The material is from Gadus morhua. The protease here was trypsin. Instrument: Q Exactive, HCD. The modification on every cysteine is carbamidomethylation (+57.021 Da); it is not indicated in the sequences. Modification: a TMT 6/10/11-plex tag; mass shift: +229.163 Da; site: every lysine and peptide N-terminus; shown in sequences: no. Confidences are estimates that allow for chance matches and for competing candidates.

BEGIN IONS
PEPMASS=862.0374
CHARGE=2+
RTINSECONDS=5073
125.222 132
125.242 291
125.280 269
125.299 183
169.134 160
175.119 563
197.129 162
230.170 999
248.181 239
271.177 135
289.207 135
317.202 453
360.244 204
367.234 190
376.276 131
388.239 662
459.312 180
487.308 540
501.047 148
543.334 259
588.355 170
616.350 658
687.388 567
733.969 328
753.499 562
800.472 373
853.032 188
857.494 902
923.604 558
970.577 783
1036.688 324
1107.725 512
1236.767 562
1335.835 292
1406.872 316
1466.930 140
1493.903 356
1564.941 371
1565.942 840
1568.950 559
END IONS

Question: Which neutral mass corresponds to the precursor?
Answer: M = (m/z − 1.00728) × 2 = 1722.060 Da.

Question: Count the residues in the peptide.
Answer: 15 residues long.

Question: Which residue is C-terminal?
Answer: Arginine [R].

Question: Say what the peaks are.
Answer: y1 at 175.119, y7 at 753.499, y9 at 923.604, y10 at 1036.688, y11 at 1107.725, y12 at 1236.767, y13 at 1335.835, y14 at 1406.872, b1 at 317.202, b2 at 388.239, b3 at 487.308, b4 at 616.350, b5 at 687.388, b6 at 800.472, b7 at 857.494, b8 at 970.577, y2-NH3 at 271.177, a1 at 289.207, a2 at 360.244, a3 at 459.312, a4 at 588.355, precursor-H2O 2+ at 853.032, int(PV-CO) at 169.134, int(PV) at 197.129, int(GLPV) at 367.234, tag ion at 230.170

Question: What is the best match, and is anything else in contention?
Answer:
  SAVEALGLPVLGVLR: secure